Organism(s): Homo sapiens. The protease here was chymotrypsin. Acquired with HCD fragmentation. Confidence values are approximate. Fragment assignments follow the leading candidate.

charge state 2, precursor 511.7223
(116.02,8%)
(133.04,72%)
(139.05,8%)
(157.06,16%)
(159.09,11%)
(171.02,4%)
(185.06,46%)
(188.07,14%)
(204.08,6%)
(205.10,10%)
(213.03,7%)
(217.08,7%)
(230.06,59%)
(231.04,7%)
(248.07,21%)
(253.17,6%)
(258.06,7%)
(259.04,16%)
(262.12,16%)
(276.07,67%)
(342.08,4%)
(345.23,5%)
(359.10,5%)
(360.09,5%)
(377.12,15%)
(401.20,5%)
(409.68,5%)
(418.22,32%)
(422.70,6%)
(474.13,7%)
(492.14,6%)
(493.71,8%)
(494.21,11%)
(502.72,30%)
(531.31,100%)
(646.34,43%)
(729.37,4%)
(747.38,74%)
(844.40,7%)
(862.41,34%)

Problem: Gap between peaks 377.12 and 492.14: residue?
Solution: Between the peaks lies a gap of 115.02, matching aspartate (D), for which the residue mass is 115.03.

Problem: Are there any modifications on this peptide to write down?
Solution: Yes. To be listed: carbamidomethylation on C1.

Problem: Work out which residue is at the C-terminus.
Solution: Tryptophan, W.

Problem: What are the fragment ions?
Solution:
y1 205.10
y2 262.12
y3 418.22
y4 531.31
y5 646.34
y6 747.38
y7 862.41
b2 276.07
b3 377.12
b4 492.14
b7++ 409.68
y3-NH3 401.20
y6-H2O 729.37
y7-H2O 844.40
y7-H2O++ 422.70
b2-H2O 258.06
b3-H2O 359.10
b4-H2O 474.13
a1 133.04
a2 248.07
prec-H2O++ 502.72
DT internal 217.08
imm. W 159.09

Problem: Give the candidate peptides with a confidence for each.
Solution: C(+57.02)DTDLRGW - 99%

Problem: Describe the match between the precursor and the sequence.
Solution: The error is +1.3 ppm, given a calculated m/z of 511.7216.

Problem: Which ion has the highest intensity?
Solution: m/z 531.31 = y4; the last 4 residues (LRGW), charge 1+.

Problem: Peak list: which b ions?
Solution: b2, b3, b4 and b7.